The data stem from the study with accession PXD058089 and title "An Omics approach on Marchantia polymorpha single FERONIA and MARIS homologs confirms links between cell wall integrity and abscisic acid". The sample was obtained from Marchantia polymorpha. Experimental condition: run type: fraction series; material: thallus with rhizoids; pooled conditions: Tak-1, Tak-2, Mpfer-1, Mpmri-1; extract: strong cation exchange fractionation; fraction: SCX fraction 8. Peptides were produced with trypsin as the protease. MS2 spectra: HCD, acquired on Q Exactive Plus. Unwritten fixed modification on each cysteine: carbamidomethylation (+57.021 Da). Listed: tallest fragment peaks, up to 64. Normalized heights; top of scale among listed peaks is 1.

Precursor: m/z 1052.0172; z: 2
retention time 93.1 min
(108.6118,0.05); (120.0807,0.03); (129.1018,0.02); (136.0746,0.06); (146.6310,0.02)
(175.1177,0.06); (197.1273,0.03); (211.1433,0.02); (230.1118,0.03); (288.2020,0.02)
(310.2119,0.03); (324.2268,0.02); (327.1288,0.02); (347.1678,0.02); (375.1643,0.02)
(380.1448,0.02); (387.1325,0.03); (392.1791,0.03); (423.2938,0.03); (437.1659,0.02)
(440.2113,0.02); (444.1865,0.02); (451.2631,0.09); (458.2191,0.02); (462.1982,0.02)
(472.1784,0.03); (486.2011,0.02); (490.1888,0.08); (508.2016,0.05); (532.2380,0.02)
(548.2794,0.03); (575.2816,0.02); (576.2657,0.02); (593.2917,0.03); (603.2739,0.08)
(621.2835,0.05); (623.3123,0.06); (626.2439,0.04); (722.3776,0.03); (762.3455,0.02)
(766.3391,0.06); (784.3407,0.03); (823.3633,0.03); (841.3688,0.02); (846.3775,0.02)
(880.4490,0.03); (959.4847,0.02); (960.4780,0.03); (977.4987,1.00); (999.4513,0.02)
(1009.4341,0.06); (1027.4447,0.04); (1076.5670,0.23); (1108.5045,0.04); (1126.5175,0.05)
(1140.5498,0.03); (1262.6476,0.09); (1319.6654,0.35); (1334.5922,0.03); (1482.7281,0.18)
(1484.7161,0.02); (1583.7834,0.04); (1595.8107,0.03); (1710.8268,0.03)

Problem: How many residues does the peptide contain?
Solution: Residue count: 19.

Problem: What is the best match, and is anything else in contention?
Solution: AGTYDLYGWVPGTVGDYIR 0.99

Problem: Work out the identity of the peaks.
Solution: 175.1177 y1, 288.2020 y2, 451.2631 y3, 623.3123 y5, 722.3776 y6, 880.4490 y8, 977.4987 y9, 1076.5670 y10, 1262.6476 y11, 1319.6654 y12, 1482.7281 y13, 1595.8107 y14, 1710.8268 y15, 230.1118 b3, 508.2016 b5, 621.2835 b6, 784.3407 b7, 841.3688 b8, 1027.4447 b9, 1126.5175 b10, 548.2794 y4-H2O, 959.4847 y9-H2O, 960.4780 y9-NH3, 375.1643 b4-H2O, 490.1888 b5-H2O, 603.2739 b6-H2O, 766.3391 b7-H2O, 823.3633 b8-H2O, 1009.4341 b9-H2O, 1108.5045 b10-H2O, 593.2917 a6, 999.4513 a9, 197.1273 internal VP, 380.1448 internal TYD, 392.1791 internal YDL, 437.1659 internal GTYD, 136.0746 imm Y